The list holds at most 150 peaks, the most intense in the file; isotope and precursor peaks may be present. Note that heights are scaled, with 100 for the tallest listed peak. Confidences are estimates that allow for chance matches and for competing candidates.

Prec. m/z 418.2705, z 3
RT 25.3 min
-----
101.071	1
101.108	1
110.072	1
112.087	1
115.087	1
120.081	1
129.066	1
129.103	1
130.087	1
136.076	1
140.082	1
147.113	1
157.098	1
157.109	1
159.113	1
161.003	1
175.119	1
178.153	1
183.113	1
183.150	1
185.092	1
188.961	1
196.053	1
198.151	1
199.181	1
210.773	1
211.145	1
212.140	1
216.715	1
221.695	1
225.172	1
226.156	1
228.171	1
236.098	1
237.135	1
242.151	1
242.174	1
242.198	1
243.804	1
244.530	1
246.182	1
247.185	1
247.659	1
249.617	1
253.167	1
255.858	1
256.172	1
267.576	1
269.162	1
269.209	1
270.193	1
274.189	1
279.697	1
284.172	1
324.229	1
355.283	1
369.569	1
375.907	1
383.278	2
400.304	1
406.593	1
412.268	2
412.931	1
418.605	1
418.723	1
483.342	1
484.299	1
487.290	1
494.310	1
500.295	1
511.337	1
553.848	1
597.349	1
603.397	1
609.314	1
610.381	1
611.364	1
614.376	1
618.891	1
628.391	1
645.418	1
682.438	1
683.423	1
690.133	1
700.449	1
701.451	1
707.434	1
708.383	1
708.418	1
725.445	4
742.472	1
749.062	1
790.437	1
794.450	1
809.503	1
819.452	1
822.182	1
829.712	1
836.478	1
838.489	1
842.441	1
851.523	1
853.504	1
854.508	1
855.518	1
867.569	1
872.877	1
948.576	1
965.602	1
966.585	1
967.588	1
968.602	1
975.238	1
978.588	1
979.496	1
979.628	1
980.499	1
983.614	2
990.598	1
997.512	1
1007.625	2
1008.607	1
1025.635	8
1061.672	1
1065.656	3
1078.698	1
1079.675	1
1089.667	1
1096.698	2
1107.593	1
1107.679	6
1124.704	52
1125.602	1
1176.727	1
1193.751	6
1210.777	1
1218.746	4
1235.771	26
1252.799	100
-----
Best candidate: RLLQPSRRVK
Estimated confidence: fairly high, 90%
Matched intensity: 51%
Bonds covered: 9 of 9
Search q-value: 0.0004
From protein: Tumor protein p53-inducible protein 13 (TP53I13, Q8NBR0)
Protein positions: 362-371
Taxon: Homo sapiens
Order not shown by the fragments: none
Annotated peaks:
147.113	y1 +K
246.182	y2 +V
279.697	y4^2+ +RR
645.418	y5 +S
742.472	y6 +P
983.614	y8 +LQ
1096.698	y9 +L
270.193	b2 +RL
383.278	b3 +L
511.337	b4 +Q
256.172	b4^2+
851.523	b7 +PSR
1007.625	b8 +R
553.848	b9^2+ +V
129.103	y1-H2O
130.087	y1-NH3
228.171	y2-H2O
628.391	y5-NH3
725.445	y6-NH3
853.504	y7-NH3
965.602	y8-H2O
966.585	y8-NH3
1078.698	y9-H2O
1079.675	y9-NH3
253.167	b2-NH3
494.310	b4-NH3
247.659	b4-NH3^2+
990.598	b8-NH3
1089.667	b9-NH3
242.198	a2
355.283	a3
483.342	a4
979.628	a8
412.268	p-H2O^3+
1252.799	p
101.071	imm(Q)
101.108	imm(K)
112.087	imm(R-NH3)
247.185	y2 isotope
854.508	y7-NH3 isotope
967.588	y8-NH3 isotope

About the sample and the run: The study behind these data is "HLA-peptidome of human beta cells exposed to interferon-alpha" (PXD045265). The biological source of the sample is Homo sapiens. Sample conditions: strain: ECN90 beta-cell line; material: pancreatic beta cells; treatment: interferon-alpha; fraction: even HPLC fractions pool. Note that the peptides were measured with no protease digestion. Instrument | Q Exactive HF.